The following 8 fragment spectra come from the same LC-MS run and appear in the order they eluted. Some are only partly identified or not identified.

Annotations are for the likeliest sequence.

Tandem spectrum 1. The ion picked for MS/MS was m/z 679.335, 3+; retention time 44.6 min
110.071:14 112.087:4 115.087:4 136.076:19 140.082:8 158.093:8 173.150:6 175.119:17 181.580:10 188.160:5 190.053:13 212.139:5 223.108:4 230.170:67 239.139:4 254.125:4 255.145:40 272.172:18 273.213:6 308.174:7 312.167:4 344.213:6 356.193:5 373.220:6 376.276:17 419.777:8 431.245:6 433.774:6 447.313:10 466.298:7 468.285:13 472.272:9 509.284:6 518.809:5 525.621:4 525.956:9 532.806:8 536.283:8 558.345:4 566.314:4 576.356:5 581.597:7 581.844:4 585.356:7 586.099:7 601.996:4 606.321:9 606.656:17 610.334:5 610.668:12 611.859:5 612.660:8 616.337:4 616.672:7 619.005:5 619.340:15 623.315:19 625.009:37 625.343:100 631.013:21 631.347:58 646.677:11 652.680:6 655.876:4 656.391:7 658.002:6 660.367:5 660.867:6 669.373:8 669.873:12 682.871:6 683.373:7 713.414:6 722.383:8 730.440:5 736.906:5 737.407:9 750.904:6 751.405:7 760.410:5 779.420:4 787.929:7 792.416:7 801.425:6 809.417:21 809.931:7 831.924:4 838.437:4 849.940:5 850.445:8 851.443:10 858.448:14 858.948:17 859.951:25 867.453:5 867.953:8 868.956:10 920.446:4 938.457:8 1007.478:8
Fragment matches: no ion series assigned
Rank 1: unidentified
Measured neutral mass: 2034.983 Da

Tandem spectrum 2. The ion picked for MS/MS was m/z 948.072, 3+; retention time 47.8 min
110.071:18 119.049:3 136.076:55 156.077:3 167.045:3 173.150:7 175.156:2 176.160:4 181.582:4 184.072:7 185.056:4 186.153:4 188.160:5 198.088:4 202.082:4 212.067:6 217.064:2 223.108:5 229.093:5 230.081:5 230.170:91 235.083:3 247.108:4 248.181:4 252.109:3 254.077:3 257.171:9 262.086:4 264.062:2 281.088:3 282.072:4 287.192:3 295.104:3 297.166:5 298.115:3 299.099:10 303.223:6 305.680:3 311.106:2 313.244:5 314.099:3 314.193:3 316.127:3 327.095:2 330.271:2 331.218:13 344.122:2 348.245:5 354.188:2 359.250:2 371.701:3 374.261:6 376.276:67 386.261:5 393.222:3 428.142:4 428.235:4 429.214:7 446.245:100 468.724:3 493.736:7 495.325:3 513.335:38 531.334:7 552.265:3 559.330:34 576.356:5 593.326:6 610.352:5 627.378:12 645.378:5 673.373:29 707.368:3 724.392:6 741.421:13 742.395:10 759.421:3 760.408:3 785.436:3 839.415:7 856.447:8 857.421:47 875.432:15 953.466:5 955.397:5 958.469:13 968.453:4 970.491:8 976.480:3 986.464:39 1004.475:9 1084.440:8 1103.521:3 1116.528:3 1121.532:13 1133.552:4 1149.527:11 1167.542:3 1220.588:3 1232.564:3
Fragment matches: y1 = 376.276, y2 = 513.335, y2^2 = 257.171, y3 = 627.378, y3^2 = 314.193, y4 = 741.421, y5 = 856.447, y6 = 970.491, y7 = 1133.552, y8 = 1220.588, b1 = 331.218, b2 = 446.245, b3 = 559.330, b4 = 673.373, b6 = 955.397, b7 = 1084.440, y1-17 = 359.250, y2-18 = 495.325, y3-17 = 610.352, y3-17^2 = 305.680, y4-17 = 724.392, y5-17 = 839.415, y6-17 = 953.466, y7-17 = 1116.528, b2-18 = 428.235, b5-98 = 742.395, b6-98 = 857.421, b7-98 = 986.464, b8-98 = 1149.527, a1 = 303.223, a3 = 531.334, a4 = 645.378, internal NS-18 = 184.072, internal NS = 202.082, internal NN = 229.093, internal NH = 252.109, internal M[Oxidation]N = 262.086, internal NNS-18 = 298.115, internal YM[Oxidation] = 311.106, internal NNS = 316.127, internal NDN = 344.122, H immonium = 110.071, Y immonium = 136.076, whole tag = 230.170
Rank 1: [TMT6plex]-TDINS[Phospho]DEYM[Oxidation]NNSYNDNNHK[TMT6plex]
Certainty: confident, 99%
Also possible: none close
Monoisotopic mass: 2841.1955 Da
Protein match: Ribonuclease, putative (PF3D7_0615400, C6KSZ5)
Protein positions: 1592-1610
Organism: Plasmodium falciparum
Measured neutral mass: 2841.194 Da
Residues whose order the peaks leave open: S5-D6, Y8-N11

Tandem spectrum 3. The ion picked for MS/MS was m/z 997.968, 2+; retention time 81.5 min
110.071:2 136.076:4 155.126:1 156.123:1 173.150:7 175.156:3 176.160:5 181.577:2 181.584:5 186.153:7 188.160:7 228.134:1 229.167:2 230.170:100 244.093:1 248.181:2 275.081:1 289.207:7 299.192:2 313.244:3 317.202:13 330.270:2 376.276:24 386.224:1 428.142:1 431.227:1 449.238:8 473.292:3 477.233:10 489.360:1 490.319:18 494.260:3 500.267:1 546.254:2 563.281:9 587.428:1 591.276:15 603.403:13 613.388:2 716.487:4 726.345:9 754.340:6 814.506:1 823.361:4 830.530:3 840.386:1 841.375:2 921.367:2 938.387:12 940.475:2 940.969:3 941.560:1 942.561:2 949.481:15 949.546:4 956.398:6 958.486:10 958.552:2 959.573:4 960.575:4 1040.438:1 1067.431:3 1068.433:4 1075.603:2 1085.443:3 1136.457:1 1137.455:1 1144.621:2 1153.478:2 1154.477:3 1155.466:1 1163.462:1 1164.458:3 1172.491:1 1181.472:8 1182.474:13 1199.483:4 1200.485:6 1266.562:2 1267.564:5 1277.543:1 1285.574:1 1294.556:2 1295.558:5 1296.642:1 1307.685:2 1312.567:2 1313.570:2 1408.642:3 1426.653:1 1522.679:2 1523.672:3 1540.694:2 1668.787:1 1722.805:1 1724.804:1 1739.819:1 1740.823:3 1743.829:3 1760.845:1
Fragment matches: y1 = 376.276, y2 = 490.319, y3 = 603.403, y4 = 716.487, y5 = 830.530, y6 = 959.573, b1 = 317.202, b2 = 477.233, b3 = 591.276, b4 = 754.340, y2-17 = 473.292, y6-18 = 941.560, b5-98 = 823.361, b6-98 = 938.387, b7-98 = 1067.431, b8-98 = 1181.472, b9-98 = 1294.556, a1 = 289.207, a2 = 449.238, a3 = 563.281, a4 = 726.345, Y immonium = 136.076, whole tag = 230.170, y6 iso1 = 960.575, b7-98 iso1 = 1068.433
Rank 1: [TMT6plex]-SC[Carbamidomethyl]NYS[Phospho]DENILNK[TMT6plex]
Certainty: confident, 99%
Also possible: none close
Monoisotopic mass: 1993.9222 Da
Protein match: AP2 domain transcription factor, putative (PF3D7_1107800, Q8IIS4)
Protein positions: 885-896
Organism: Plasmodium falciparum
Measured neutral mass: 1993.921 Da
Residues whose order the peaks leave open: S5-D6

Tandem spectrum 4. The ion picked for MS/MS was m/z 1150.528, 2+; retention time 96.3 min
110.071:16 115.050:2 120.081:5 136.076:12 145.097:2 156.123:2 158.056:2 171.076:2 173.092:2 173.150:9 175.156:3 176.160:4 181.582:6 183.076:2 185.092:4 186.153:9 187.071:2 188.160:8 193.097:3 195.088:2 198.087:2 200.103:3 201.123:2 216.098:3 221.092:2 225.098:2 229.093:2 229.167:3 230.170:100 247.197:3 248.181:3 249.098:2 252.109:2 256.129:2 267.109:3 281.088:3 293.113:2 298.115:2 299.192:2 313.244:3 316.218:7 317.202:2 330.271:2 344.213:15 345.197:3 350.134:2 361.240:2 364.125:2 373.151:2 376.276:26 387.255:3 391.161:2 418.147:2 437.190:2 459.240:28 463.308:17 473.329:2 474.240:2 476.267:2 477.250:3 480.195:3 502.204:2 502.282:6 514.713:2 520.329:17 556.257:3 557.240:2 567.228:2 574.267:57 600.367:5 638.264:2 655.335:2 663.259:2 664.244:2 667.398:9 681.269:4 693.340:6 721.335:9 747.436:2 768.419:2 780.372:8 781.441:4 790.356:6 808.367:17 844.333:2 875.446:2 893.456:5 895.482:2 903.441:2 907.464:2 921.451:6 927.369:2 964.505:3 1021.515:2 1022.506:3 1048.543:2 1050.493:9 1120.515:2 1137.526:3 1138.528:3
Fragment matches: y1 = 376.276, y2 = 463.308, y3 = 520.329, y4 = 667.398, y5 = 781.441, y6 = 895.482, y12^2 = 790.356, b1 = 344.213, b2 = 459.240, b3 = 574.267, b4 = 721.335, b5 = 808.367, b6 = 921.451, b7 = 1050.493, b8 = 1137.526, y7-98 = 964.505, b3-18 = 556.257, b3-17 = 557.240, b6-18 = 903.441, a1 = 316.218, a4 = 693.340, a5 = 780.372, a6 = 893.456, a7 = 1022.506, internal SL = 201.123, internal NN = 229.093, internal DFS = 350.134, F immonium = 120.081, whole tag = 230.170, b8 iso1 = 1138.528
Rank 1: [TMT6plex]-NDDFSLESTS[Phospho]NNFGSK[TMT6plex]
Certainty: leaning, 80%
Also possible: [TMT6plex]-NDDFSLEST[Phospho]SNNFGSK[TMT6plex] - doubtful, 15%
Positional isomers that this scan does not fully resolve.
Protein match: Uncharacterized protein (PF3D7_1014900, Q8IJP6)
Protein positions: 13-28
Organism: Plasmodium falciparum
Measured neutral mass: 2299.041 Da

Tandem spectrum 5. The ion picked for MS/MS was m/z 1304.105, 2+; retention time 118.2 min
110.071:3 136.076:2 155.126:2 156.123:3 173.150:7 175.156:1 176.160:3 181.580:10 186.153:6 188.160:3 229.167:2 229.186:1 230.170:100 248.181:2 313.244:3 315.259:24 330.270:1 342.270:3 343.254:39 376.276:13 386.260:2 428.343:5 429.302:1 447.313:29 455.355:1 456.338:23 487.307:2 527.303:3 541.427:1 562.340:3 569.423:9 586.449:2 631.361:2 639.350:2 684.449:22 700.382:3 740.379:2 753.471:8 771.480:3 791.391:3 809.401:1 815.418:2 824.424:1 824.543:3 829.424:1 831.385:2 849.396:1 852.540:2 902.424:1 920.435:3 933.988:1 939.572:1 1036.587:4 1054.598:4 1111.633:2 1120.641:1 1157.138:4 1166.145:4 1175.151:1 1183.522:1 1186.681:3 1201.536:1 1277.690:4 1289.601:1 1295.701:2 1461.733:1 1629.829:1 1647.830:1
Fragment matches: no ion series assigned
Rank 1: unassigned
Measured neutral mass: 2606.195 Da

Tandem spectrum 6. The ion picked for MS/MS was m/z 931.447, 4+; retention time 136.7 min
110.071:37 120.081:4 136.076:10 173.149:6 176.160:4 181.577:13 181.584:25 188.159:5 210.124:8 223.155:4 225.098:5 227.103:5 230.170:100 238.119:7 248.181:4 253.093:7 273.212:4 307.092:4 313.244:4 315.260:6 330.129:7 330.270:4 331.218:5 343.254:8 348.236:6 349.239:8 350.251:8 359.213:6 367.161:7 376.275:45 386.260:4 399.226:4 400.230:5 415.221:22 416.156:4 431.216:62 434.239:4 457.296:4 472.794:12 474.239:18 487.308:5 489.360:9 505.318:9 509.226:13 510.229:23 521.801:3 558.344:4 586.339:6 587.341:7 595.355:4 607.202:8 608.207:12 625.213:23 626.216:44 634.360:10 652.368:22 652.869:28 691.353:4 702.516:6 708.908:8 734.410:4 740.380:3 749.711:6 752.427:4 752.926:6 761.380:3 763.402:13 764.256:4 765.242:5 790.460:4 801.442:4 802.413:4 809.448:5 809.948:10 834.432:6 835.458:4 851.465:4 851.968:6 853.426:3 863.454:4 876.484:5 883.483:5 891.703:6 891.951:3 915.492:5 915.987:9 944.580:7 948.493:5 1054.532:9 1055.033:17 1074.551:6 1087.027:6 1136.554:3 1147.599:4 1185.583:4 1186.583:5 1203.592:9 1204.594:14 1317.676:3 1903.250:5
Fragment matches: y1 = 376.275, y2 = 505.318, y3 = 634.360, y4 = 763.402, y5 = 876.484, b1 = 359.213, b2 = 474.239, b4 = 944.580, b4^2 = 472.794, b7^2 = 652.368, b8^2 = 708.908, b9^2 = 752.427, b10^2 = 809.448, y2-18 = 487.308, y7-98 = 1074.551, y8-98 = 1203.592, b6-17^2 = 586.339, a1 = 331.218, internal YDH = 416.156, H immonium = 110.071, F immonium = 120.081, Y immonium = 136.076, whole tag = 230.170, b7^2 iso1 = 652.869, b9^2 iso1 = 752.926, b10^2 iso1 = 809.948
Rank 1: [TMT6plex]-EDIK[TMT6plex]PFDISNM[Oxidation]EYDHIES[Phospho]EIEEEK[TMT6plex]
Certainty: leaning, 75%
Also possible: [TMT6plex]-EDIK[TMT6plex]PFDISNM[Oxidation]EY[Phospho]DHIESEIEEEK[TMT6plex] - doubtful, 20%
Positional isomers that this scan does not fully resolve.
Protein match: Uncharacterized protein (PF3D7_1447100, Q8IL01)
Protein positions: 52-75
Organism: Plasmodium falciparum
Measured neutral mass: 3721.759 Da

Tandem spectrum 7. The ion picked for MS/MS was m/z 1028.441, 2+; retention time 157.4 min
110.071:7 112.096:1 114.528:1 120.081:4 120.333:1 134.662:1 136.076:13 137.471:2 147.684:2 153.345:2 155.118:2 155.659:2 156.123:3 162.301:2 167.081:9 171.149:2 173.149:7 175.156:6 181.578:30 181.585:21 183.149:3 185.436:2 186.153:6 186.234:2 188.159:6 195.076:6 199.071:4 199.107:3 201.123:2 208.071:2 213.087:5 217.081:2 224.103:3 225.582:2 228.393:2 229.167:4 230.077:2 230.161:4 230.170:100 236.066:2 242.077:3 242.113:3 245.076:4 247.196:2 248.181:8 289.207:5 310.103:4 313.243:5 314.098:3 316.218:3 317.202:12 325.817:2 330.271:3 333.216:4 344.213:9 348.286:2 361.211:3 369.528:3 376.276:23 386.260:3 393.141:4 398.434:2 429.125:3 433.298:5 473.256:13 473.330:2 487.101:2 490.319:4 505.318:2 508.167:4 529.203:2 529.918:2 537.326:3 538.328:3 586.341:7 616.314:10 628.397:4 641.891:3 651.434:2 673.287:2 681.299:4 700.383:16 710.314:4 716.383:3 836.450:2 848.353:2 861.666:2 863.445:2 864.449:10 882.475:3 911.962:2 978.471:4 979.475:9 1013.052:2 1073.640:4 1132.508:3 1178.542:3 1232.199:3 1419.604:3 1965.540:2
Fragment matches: b1 = 344.213, b2 = 473.256, b3 = 586.341, b4 = 700.383, b5 = 863.445, b6 = 978.471, a1 = 316.218, Y immonium = 136.076, whole tag = 230.170
Rank 1: [TMT6plex]-NELNYDT[Phospho]DDS[Phospho]GLVVL
Certainty: tentative, 50%
Also possible: none close
Measured neutral mass: 2054.867 Da

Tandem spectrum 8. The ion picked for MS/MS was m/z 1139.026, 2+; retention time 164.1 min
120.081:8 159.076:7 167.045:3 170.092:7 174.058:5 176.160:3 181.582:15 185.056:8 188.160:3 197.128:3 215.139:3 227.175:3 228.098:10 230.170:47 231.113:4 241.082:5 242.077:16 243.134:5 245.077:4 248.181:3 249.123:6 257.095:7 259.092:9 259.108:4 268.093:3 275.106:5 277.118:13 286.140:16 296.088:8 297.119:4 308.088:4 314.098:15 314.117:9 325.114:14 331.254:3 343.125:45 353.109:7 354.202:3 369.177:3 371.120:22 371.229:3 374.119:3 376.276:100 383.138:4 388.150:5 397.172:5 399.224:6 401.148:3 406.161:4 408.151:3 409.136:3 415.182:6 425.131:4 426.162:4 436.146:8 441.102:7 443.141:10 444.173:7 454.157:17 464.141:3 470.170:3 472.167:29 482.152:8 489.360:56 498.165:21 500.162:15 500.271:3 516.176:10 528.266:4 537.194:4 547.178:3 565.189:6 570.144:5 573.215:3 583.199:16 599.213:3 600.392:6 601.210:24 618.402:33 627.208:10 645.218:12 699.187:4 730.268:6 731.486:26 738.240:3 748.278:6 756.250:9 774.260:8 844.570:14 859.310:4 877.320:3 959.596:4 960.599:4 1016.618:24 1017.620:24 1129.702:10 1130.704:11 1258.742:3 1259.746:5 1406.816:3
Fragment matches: y1 = 376.276, y2 = 489.360, y3 = 618.402, y4 = 731.486, y5 = 844.570, y6 = 959.596, y7 = 1016.618, y8 = 1129.702, y9 = 1258.742, b1 = 174.058, b2 = 275.106, y3-18 = 600.392, b2-18 = 257.095, b3-18 = 314.117, b4-98 = 401.148, b5-98 = 516.176, b6-98 = 645.218, b7-98 = 774.260, internal IGD = 286.140, internal DEE = 374.119, internal EEF-18 = 388.150, internal IGDI = 399.224, internal EEF = 406.161, internal EIGD = 415.182, internal TGS[Phospho]D = 441.102, F immonium = 120.081, whole tag = 230.170, y6 iso1 = 960.599, y7 iso1 = 1017.620, y8 iso1 = 1130.704
Rank 1: [Acetyl]-MTGS[Phospho]DEEFEIGDILEIK[TMT6plex]
Certainty: fairly confident, 85%
Also possible: [Acetyl]-MT[Phospho]GSDEEFEIGDILEIK[TMT6plex] - doubtful, 10%
Positional isomers that this scan does not fully resolve.
Monoisotopic mass: 2276.0374 Da
Protein match: Heterochromatin protein 1 (PF3D7_1220900, Q8I5K4)
Protein positions: 1-17
Organism: Plasmodium falciparum
Measured neutral mass: 2276.037 Da
Residues whose order the peaks leave open: G3-F8

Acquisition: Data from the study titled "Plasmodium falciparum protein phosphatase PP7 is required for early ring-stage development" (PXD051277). This sample is of Plasmodium falciparum 3D7 origin. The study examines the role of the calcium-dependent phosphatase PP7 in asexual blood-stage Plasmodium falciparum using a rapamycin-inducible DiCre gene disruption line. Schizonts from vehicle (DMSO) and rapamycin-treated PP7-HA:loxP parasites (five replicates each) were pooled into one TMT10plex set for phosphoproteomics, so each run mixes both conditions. Sample details: strain: 3D7 DiCre PP7-HA:loxP; material: schizonts (saponin-lysed parasite pellet); medium: RPMI 1640 with Albumax II in human erythrocytes; extract: SMOAC phosphopeptide enrichment, basic reversed-phase fractionation; tmt channels: vehicle (DMSO) vs rapamycin-induced PP7 disruption, 5 each; fraction: fraction 4. Proteolysis was carried out with trypsin. MS instrument: Orbitrap Eclipse | fragmentation: HCD.